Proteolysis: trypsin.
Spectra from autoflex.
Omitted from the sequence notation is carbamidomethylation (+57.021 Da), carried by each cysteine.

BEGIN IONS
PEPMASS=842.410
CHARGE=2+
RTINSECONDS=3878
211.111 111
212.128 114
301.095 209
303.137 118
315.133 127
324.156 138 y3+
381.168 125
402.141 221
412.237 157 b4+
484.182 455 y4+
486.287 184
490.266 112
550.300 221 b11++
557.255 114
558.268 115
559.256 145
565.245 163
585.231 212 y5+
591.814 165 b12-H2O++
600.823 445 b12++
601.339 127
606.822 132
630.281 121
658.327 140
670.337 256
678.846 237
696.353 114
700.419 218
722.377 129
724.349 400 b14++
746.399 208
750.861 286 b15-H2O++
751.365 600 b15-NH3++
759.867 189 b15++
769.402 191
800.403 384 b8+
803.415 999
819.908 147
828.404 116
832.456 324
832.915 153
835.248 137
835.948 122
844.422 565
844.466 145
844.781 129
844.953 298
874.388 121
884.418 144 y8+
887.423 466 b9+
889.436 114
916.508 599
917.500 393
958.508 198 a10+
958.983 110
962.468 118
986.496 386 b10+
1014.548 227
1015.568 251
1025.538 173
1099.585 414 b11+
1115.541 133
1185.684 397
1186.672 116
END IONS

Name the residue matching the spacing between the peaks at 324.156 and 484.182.
Measured gap 160.026 versus residue mass 160.031: a match to cysteine (C) with carbamidomethylation.

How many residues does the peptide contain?
Its length is 16 residues.

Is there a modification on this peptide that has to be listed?
No, there is none to report.

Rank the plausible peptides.
ARPSSPGFSVLTCSAF (99%)

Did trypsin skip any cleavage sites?
None were missed.